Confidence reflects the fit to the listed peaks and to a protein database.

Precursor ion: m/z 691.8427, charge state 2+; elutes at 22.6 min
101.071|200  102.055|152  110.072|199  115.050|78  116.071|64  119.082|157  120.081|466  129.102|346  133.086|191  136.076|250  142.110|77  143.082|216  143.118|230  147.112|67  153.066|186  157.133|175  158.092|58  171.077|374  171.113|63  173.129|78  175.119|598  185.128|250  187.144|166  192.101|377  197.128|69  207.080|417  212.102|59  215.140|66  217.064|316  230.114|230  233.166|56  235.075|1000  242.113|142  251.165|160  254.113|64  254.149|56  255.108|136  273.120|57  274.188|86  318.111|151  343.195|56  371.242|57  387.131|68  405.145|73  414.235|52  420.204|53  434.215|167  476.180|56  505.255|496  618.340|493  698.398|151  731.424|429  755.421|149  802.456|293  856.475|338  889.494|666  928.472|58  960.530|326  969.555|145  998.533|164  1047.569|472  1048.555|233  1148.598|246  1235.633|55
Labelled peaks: 157.133: internal AL-CO | 158.092: y(1)-NH3 | 171.077: b(2)-CH4SO | 175.119: y(1) | 185.128: internal AL | 207.080: a(2) | 212.102: internal ASA-H2O | 217.064: b(2)-H2O | 230.114: internal ASA | 235.075: b(2) | 274.188: y(2) | 318.111: b(3)-H2O | 405.145: b(4)-H2O | 434.215: y(3) | 476.180: b(5)-H2O | 505.255: y(4) | 618.340: y(5) | 731.424: y(6) | 802.456: y(7) | 889.494: y(8) | 960.530: y(9) | 1047.569: y(10) | 1148.598: y(11) | 1235.633: y(12)
First choice: M[Oxidation]STSASALLAC[Carbamidomethyl]VR (99%)
PTMs: oxidation on M1 and carbamidomethylation on C11; Chemical formula: C55H99N17O20S2; Cleavages seen: 12 of 12; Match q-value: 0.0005; Species: Homo sapiens; Termini: one end was not made by the enzyme

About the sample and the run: Material from Homo sapiens was analysed. Sample details: strain: HEK293T; material: cell lysate; genotype: transient expression of GFP-TLNRD1; treatment: GFP-TLNRD1 bait; medium: DMEM with 10% fetal bovine serum; extract: GFP-Trap pulldown. enzyme=trypsin. Data were collected with HCD fragmentation on Orbitrap Fusion Lumos.